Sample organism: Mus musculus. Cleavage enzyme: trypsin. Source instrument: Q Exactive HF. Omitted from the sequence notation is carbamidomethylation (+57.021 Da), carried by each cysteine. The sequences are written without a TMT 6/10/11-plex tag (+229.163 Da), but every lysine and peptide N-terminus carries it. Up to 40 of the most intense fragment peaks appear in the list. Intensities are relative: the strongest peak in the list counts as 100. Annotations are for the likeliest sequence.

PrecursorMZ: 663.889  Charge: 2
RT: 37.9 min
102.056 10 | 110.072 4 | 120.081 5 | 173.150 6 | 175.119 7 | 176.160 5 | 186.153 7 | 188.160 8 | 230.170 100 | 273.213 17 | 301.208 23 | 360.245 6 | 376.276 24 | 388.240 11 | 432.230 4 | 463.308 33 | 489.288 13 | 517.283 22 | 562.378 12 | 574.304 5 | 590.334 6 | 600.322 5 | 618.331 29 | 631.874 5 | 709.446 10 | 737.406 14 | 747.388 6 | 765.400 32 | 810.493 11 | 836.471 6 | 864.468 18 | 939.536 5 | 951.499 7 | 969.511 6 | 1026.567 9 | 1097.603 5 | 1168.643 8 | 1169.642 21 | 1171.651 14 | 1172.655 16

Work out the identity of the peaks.
376.276 = y1 +K; 463.308 = y2 +S; 562.378 = y3 +V; 709.446 = y4 +F; 810.493 = y5 +T; 939.536 = y6 +E; 1026.567 = y7 +S; 301.208 = b1 +A; 388.240 = b2 +S; 517.283 = b3 +E; 618.331 = b4 +T; 765.400 = b5 +F; 864.468 = b6 +V; 951.499 = b7 +S; 600.322 = b4-H2O; 747.388 = b5-H2O; 273.213 = a1; 360.245 = a2; 489.288 = a3; 590.334 = a4; 737.406 = a5; 836.471 = a6; 102.056 = Imm-E; 120.081 = Imm-F; 230.170 = intact tag

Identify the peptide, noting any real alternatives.
ASETFVSK, probability 99%

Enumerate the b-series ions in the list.
b1, b2, b3, b4, b5, b6 and b7.

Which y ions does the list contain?
y1, y2, y3, y4, y5, y6 and y7.